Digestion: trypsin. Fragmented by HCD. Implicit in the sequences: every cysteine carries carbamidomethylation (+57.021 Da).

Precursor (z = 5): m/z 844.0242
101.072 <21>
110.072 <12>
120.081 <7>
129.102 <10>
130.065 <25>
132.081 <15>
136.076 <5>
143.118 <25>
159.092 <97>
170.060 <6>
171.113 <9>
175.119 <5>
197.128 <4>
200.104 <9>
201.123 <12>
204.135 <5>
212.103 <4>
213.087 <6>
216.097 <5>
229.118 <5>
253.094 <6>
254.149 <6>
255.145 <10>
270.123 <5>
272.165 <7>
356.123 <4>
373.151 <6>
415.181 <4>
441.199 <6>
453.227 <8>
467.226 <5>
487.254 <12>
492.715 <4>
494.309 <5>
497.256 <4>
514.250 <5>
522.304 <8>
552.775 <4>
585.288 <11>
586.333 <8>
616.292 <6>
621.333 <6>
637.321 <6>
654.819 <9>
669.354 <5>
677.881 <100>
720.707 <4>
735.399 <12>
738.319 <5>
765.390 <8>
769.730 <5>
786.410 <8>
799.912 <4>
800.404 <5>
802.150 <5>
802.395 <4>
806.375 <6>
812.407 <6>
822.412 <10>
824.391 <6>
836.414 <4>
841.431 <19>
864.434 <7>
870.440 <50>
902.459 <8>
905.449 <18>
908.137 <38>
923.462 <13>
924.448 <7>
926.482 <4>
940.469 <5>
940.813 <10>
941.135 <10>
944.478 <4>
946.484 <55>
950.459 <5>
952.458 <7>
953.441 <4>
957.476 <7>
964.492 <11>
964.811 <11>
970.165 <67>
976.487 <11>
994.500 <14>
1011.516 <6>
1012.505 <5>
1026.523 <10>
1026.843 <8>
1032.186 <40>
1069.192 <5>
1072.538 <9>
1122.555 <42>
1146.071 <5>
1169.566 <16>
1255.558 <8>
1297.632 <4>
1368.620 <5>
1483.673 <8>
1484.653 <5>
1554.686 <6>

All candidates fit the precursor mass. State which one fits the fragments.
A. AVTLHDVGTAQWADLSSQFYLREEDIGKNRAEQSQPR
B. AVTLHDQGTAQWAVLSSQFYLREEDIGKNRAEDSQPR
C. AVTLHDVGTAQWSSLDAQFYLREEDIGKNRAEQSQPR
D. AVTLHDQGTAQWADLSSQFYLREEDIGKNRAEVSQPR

Answer: D, AVTLHDQGTAQWADLSSQFYLREEDIGKNRAEVSQPR. b and y ion matches: 6 for A, 16 for B, 6 for C and 28 for D.

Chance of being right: 99%
Peaks accounted for:
ion	m/z
y12^2+	677.88
Imm-W	159.09
y25^3+	970.17
y24^3+	946.48
y22^3+	870.44
b11	1122.56
y26^3+	1032.19
y23^3+	908.14
a2	143.12
Imm-Q	101.07
y21^3+	841.43
b9-18	905.45
b10	994.50
b9	923.46
y4	487.25
Imm-H	110.07
int VT	201.12
y13^2+	735.40
b10-18	976.49
y2-17	255.15
b8	822.41
b2	171.11
b12^2+	654.82
int AQ	200.10
b9-18^2+	453.23
b5	522.30
y5	586.33
y7	786.41
b7	765.39
b3	272.17
y15^2+	864.43
Imm-F	120.08
y20^3+	812.41
y11^2+	621.33
int HD	253.09
int WAD	373.15
b6	637.32
b3-18	254.15
y1	175.12
a5	494.31
Imm-Y	136.08
int TLHD	467.23
y19^3+	769.73
int DL	229.12
int SQ	216.10
y18^3+	720.71
int EDIG	415.18
b11-18^2+	552.78
y14^2+	799.91